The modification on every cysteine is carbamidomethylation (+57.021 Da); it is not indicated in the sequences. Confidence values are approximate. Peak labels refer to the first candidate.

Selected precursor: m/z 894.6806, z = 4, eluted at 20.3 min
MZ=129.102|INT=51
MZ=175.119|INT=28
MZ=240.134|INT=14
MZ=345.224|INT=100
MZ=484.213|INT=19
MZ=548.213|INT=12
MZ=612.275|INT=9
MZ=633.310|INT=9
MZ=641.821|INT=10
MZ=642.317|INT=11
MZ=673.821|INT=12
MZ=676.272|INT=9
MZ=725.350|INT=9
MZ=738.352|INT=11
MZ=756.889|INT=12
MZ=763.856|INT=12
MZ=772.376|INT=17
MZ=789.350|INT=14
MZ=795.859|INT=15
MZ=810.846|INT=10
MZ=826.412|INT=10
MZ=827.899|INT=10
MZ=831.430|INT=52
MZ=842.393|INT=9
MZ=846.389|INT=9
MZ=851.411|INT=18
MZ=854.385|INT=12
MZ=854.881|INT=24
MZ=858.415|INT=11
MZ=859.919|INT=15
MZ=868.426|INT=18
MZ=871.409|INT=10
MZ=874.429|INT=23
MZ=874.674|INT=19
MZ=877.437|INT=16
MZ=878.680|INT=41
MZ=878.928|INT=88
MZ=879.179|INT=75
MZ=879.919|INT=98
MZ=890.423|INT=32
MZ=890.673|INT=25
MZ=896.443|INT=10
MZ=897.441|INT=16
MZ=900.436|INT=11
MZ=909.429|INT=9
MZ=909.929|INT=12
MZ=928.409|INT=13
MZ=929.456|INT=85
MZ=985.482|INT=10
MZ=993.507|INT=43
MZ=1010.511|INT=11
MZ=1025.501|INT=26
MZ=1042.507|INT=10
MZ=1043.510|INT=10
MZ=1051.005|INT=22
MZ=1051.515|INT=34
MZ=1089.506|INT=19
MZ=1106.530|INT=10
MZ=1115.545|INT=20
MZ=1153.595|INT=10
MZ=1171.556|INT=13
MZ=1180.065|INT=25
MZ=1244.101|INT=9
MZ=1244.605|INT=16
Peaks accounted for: {"175.119": "y1+", "345.224": "y3+", "831.430": "y8+", "772.376": "y14++", "851.411": "y16++", "879.919": "y17++", "929.456": "y18++", "993.507": "y19++", "1051.005": "y20++", "1115.545": "y21++", "1180.065": "y22++", "1244.101": "y23++", "548.213": "b4+", "676.272": "b5+", "789.350": "b6+", "1089.506": "b9+", "673.821": "b11++", "738.352": "b12++", "795.859": "b13++", "859.919": "b14++", "909.429": "b15++", "877.437": "b23+++", "763.856": "y14-NH3++", "842.393": "y16-H2O++", "871.409": "y17-NH3++", "1042.507": "y20-NH3++", "1106.530": "y21-H2O++", "1171.556": "y22-NH3++", "484.213": "b4-CH4SO+", "612.275": "b5-CH4SO+", "897.441": "b8-CH4SO+", "1025.501": "b9-CH4SO+", "1153.595": "b10-CH4SO+", "900.436": "b15-H2O++", "878.680": "precursor-CH4SO++++", "890.423": "precursor-NH3++++", "878.928": "precursor-CH4SO++++ iso1", "879.179": "precursor-CH4SO++++ iso2", "890.673": "precursor-NH3++++ iso1", "909.929": "b15++ iso1", "1051.515": "y20++ iso1", "1244.605": "y23++ iso1"}
Plausible peptides:
  ERM(+15.99)DQITAQKEEDKVGGTPSREQDAAQTDGLR [near certain, 99%]
Formula: C143H239N47O58S; Calculated monoisotopic mass: 3574.6918 Da; Backbone bonds with an ion: 16 of 31; Protein match: Synaptopodin-2 (SYNPO2, Q9UMS6); Residues: 500-531; Precursor neutral mass: 3574.693 Da

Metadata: The sample was taken from Homo sapiens. Conditions of this sample: material: primary fibroblasts; treatment: untreated control; extract: nuclear protein fraction; method: LC-MS/MS Q Exactive, data-dependent, label-free. Enzyme used for proteolysis: trypsin. Fragmentation used: HCD.